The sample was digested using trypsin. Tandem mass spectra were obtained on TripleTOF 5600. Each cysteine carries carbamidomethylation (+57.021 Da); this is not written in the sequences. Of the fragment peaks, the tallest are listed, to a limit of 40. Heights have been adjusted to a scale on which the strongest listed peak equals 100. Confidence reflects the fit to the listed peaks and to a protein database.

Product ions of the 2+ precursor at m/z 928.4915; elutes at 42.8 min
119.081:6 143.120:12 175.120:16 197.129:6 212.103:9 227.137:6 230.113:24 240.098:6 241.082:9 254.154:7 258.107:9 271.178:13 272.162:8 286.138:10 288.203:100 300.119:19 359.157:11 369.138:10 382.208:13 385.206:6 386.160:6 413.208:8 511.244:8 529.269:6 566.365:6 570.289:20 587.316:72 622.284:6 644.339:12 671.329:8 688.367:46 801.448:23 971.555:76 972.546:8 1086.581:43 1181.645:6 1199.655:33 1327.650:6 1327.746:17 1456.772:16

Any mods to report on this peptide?
None to report.

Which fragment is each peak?
y1 at 175.120, y2 at 288.203, y5 at 587.316, y6 at 688.367, y7 at 801.448, y9 at 971.555, y10 at 1086.581, y11 at 1199.655, y12 at 1327.746, y13 at 1456.772, b3 at 272.162, b5 at 529.269, y2-NH3 at 271.178, y5-NH3 at 570.289, y6-NH3 at 671.329, y11-H2O at 1181.645, b3-H2O at 254.154, b4-H2O at 382.208, a2 at 143.120, TQ-H2O internal at 212.103, TQ internal at 230.113, PSD internal at 300.119, TQE internal at 359.157, PSDI internal at 413.208

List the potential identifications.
{"GLTQEQLDGLLTPSDIR": 0.99}

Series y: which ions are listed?
y1, y2, y5, y6, y7, y9, y10, y11, y12 and y13.

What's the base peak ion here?
You are looking at y2 at m/z 288.203, which corresponds to the last 2 residues (IR), charge 1+.

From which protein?
Serpin domain-containing protein (G1U822), residues 286 to 302.